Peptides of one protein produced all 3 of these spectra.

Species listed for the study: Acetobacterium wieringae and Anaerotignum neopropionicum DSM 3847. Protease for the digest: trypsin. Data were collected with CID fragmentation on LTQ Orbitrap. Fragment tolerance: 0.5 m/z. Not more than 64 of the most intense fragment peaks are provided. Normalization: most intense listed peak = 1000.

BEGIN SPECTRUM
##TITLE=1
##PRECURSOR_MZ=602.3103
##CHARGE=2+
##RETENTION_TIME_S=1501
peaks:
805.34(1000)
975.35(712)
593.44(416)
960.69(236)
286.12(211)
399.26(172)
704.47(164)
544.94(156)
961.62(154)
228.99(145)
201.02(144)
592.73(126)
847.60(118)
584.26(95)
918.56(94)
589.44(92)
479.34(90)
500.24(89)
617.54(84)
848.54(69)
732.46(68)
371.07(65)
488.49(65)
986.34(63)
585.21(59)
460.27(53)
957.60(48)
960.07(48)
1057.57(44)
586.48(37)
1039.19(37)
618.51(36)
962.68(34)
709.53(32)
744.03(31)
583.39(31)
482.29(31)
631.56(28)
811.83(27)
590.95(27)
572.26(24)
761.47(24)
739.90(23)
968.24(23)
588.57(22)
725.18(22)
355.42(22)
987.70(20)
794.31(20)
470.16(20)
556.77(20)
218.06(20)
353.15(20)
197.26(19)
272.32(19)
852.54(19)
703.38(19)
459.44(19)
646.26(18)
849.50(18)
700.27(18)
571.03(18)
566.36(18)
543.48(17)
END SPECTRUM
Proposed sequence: DLGLTDEEIAK (0.99)
Fragment matches: 201.02: a2 or y2-NH3 | 228.99: b2 | 286.12: b3 | 371.07: a4 | 399.26: b4 | 460.27: y4 | 479.34: y9-H2O++ | 482.29: b5-H2O | 500.24: b5 | 544.94: y10++ | 572.26: y5-NH3 | 589.44: y5 | 593.44: precursor-H2O++ | 704.47: y6 | 805.34: y7 | 918.56: y8 | 957.60: y9-H2O | 975.35: y9 | 986.34: b9 | 1057.57: b10

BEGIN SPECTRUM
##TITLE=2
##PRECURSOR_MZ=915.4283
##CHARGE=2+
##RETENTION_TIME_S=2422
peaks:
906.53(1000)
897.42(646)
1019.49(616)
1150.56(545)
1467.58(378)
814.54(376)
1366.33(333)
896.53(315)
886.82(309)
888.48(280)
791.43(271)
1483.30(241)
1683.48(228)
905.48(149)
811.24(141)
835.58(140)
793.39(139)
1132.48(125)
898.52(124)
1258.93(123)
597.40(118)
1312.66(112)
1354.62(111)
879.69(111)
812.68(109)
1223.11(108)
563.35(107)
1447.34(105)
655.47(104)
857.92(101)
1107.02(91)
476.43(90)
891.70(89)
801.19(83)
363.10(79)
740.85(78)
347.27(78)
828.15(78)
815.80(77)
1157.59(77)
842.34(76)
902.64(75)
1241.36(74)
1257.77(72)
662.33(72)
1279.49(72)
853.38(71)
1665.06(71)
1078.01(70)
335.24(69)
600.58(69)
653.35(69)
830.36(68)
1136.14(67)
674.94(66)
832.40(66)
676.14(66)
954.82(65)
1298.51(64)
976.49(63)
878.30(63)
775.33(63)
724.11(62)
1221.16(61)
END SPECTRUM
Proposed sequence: AAGYTSEMIDDSLESLK (0.99)
Fragment matches: 335.24: a4 | 347.27: y3 | 363.10: b4 | 476.43: y4 | 662.33: b7-H2O | 674.94: y12-H2O++ | 791.43: y7 | 793.39: b8-H2O | 811.24: b8 | 815.80: y14++ | 835.58: y15-H2O++ | 879.69: y16++ | 888.48: y8-H2O | 1019.49: y9 | 1132.48: y10-H2O | 1150.56: y10 | 1241.36: b12 | 1279.49: y11 | 1354.62: b13 | 1366.33: y12 | 1467.58: y13 | 1683.48: b16

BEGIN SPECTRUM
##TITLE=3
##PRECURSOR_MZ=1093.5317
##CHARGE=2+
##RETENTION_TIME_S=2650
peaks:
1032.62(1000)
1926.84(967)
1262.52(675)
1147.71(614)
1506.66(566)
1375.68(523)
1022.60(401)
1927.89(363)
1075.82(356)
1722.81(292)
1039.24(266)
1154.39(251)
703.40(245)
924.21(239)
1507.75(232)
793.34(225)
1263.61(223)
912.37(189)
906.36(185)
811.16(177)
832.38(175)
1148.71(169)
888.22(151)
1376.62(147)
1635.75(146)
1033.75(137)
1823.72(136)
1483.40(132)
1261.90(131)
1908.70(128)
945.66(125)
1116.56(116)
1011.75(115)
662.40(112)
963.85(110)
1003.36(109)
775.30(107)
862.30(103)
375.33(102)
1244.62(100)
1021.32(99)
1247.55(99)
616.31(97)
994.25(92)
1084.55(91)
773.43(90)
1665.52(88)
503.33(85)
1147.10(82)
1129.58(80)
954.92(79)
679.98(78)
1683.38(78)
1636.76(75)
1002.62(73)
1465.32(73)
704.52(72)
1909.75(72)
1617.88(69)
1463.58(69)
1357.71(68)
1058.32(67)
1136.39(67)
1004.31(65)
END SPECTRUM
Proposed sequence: AAGYTSEMIDDSLESLKDIK (0.99)
Fragment matches: 375.33: y3 | 503.33: y4 | 616.31: y5 | 703.40: y6 | 704.52: y6 iso1 | 793.34: b8-H2O | 811.16: b8 | 832.38: y7 | 906.36: b9-H2O | 912.37: y16++ | 924.21: b9 | 945.66: y8 | 954.92: b18-H2O++ | 963.85: b18++ | 994.25: y17++ | 1021.32: b10-H2O | 1022.60: y18++ | 1032.62: y9 | 1033.75: y9 iso1 | 1039.24: b10 | 1084.55: precursor-H2O++ | 1129.58: y10-H2O | 1136.39: b11-H2O | 1147.71: y10 | 1148.71: y10 iso1 | 1154.39: b11 | 1244.62: y11-H2O | 1262.52: y11 | 1263.61: y11 iso1 | 1357.71: y12-H2O | 1375.68: y12 | 1376.62: y12 iso1 | 1506.66: y13 | 1507.75: y13 iso1 | 1617.88: y14-H2O | 1635.75: y14 | 1636.76: y14 iso1 | 1722.81: y15 | 1823.72: y16 | 1908.70: b18-H2O | 1926.84: b18 | 1927.89: b18 iso1

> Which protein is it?
Copper amine oxidase-like N-terminal domain-containing protein (CLNEO_20600, A0A136WDV8, Anaerotignum neopropionicum).

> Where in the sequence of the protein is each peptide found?
AAGYTSEMIDDSLESLK (67-83), AAGYTSEMIDDSLESLKDIK (67-86), DLGLTDEEIAK (184-194).

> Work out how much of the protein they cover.
Of the 512 residues in the protein, the peptides cover 31, or 6%.